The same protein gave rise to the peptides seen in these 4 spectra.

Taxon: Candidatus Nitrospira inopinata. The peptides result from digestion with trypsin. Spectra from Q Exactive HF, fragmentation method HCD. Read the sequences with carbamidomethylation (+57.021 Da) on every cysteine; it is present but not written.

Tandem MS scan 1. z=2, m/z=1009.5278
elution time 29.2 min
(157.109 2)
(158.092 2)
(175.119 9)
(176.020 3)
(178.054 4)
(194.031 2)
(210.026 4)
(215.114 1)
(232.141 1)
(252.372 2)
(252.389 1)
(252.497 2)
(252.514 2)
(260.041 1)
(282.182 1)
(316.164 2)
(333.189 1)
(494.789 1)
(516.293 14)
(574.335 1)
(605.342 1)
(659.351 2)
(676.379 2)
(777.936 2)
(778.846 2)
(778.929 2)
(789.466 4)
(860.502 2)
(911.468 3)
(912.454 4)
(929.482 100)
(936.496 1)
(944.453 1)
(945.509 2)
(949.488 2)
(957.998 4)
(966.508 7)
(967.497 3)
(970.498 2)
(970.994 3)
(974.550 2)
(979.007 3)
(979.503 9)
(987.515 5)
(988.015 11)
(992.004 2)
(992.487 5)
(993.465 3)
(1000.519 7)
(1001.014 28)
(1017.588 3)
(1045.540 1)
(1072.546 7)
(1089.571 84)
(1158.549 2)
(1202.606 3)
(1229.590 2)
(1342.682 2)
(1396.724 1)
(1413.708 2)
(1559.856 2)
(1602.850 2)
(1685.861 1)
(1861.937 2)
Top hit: RAYTIAIANDPSGNGAITGR, probability 0.99
Peak annotations:
* 175.12 = y1
* 232.14 = y2
* 333.19 = y3
* 574.34 = y6
* 929.48 = y10
* 1158.55 = y12
* 1229.59 = y13
* 1342.68 = y14
* 1413.71 = y15
* 1861.94 = y19
* 605.34 = b5
* 676.38 = b6
* 789.47 = b7
* 860.50 = b8
* 974.55 = b9
* 1089.57 = b10
* 1685.86 = b17
* 157.11 = y1-H2O
* 158.09 = y1-NH3
* 215.11 = y2-NH3
* 316.16 = y3-NH3
* 911.47 = y10-H2O
* 912.45 = y10-NH3
* 659.35 = b6-NH3
* 1072.55 = b10-NH3
* 1000.52 = p-H2O++
* 1001.01 = p-NH3++

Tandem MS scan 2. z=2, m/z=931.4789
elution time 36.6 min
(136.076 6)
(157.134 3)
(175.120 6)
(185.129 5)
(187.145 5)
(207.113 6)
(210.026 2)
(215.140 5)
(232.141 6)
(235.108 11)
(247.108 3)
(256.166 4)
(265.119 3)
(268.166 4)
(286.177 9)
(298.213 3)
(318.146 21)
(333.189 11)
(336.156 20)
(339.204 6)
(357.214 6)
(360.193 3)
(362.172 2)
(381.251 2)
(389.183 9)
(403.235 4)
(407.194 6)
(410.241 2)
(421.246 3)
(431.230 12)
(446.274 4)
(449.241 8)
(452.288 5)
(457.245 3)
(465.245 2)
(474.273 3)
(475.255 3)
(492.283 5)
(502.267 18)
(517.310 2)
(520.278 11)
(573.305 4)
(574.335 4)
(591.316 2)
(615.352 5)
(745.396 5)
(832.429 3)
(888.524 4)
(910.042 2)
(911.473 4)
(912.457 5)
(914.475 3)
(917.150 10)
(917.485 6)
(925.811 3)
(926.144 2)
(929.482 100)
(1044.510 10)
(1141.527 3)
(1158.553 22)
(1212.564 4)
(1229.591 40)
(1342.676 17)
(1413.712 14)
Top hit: AYTIAIANDPSGNGAITGR, probability 0.99
Peak annotations:
* 175.12 = y1
* 232.14 = y2
* 333.19 = y3
* 446.27 = y4
* 517.31 = y5
* 574.34 = y6
* 745.40 = y8
* 832.43 = y9
* 929.48 = y10
* 465.25 = y10++
* 1044.51 = y11
* 1158.55 = y12
* 1229.59 = y13
* 1342.68 = y14
* 1413.71 = y15
* 235.11 = b2
* 336.16 = b3
* 449.24 = b4
* 520.28 = b5
* 911.47 = y10-H2O
* 912.46 = y10-NH3
* 1141.53 = y12-NH3
* 1212.56 = y13-NH3
* 318.15 = b3-H2O
* 431.23 = b4-H2O
* 502.27 = b5-H2O
* 615.35 = b6-H2O
* 207.11 = a2
* 421.25 = a4
* 492.28 = a5
* 157.13 = int IA-CO
* 185.13 = int IA
* 187.15 = int TI-CO
* 215.14 = int TI
* 247.11 = int YT-H2O
* 256.17 = int AIA
* 265.12 = int YT
* 268.17 = int TIA-H2O
* 286.18 = int TIA
* 298.21 = int IAI
* 136.08 = imm. Y

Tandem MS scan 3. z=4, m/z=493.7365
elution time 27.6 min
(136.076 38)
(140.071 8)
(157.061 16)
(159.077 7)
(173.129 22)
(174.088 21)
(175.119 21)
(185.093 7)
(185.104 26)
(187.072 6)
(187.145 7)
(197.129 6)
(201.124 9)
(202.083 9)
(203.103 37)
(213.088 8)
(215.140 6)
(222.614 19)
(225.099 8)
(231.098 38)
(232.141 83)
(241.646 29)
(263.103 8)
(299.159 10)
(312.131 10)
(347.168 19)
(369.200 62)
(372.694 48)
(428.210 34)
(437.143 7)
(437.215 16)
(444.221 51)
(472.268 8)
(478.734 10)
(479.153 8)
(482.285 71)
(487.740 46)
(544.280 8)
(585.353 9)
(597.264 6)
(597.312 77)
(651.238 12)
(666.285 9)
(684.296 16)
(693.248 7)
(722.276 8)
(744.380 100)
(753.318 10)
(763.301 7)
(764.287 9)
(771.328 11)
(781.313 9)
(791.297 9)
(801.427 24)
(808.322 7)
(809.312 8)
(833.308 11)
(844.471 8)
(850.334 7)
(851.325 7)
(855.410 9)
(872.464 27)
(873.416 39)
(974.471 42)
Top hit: NSSSHVDASLTEFDLHGR, probability 0.99
Peak annotations:
* 175.12 = y1
* 232.14 = y2
* 369.20 = y3
* 185.10 = y3++
* 482.29 = y4
* 241.65 = y4++
* 597.31 = y5
* 299.16 = y5++
* 744.38 = y6
* 372.69 = y6++
* 873.42 = y7
* 437.22 = y7++
* 974.47 = y8
* 487.74 = y8++
* 544.28 = y9++
* 202.08 = b2
* 855.41 = y7-H2O
* 428.21 = y7-H2O++
* 478.73 = y8-H2O++
* 781.31 = b8-NH3
* 174.09 = a2
* 159.08 = int AS
* 173.13 = int SL-CO
* 187.07 = int DA
* 187.15 = int LT-CO
* 197.13 = int LT-H2O
* 201.12 = int SL
* 203.10 = int TE-CO
* 213.09 = int TE-H2O
* 215.14 = int LT
* 225.10 = int SH
* 231.10 = int TE
* 263.10 = int FD
* 312.13 = int SSH

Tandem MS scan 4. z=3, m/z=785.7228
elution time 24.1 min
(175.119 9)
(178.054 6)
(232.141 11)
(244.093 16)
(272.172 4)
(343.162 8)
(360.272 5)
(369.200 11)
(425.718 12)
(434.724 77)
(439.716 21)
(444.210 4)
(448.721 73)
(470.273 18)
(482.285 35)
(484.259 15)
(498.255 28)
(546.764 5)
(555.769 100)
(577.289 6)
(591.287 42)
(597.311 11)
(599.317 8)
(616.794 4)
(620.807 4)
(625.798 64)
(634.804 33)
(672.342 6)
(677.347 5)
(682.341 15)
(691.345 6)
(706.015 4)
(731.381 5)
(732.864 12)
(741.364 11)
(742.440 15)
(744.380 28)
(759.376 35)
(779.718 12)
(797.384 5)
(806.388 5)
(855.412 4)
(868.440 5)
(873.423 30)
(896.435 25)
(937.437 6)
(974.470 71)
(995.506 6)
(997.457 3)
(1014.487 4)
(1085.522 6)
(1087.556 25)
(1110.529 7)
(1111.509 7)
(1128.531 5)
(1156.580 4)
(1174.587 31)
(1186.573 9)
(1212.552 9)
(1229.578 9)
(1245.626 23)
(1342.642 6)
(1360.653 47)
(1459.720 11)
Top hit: INRNSSSHVDASLTEFDLHGR, probability 0.99
Peak annotations:
* 175.12 = y1
* 232.14 = y2
* 369.20 = y3
* 482.29 = y4
* 597.31 = y5
* 744.38 = y6
* 873.42 = y7
* 974.47 = y8
* 1087.56 = y9
* 1174.59 = y10
* 1245.63 = y11
* 1360.65 = y12
* 1459.72 = y13
* 672.34 = b6
* 759.38 = b7
* 896.44 = b8
* 448.72 = b8++
* 995.51 = b9
* 498.26 = b9++
* 1110.53 = b10
* 555.77 = b10++
* 591.29 = b11++
* 634.80 = b12++
* 691.35 = b13++
* 806.39 = b15++
* 937.44 = b17++
* 855.41 = y7-H2O
* 1156.58 = y10-H2O
* 1342.64 = y12-H2O
* 741.36 = b7-H2O
* 439.72 = b8-H2O++
* 546.76 = b10-H2O++
* 625.80 = b12-H2O++
* 682.34 = b13-H2O++
* 732.86 = b14-H2O++
* 797.38 = b15-H2O++
* 731.38 = a7
* 868.44 = a8
* 779.72 = p-H2O+++

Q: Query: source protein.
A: Uncharacterized protein (NITINOP_1648, A0A0S4KS99).

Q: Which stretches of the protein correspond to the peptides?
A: RAYTIAIANDPSGNGAITGR (76-95), AYTIAIANDPSGNGAITGR (77-95), INRNSSSHVDASLTEFDLHGR (96-116), NSSSHVDASLTEFDLHGR (99-116).

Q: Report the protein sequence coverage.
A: Covered residues: 41/211 (19%).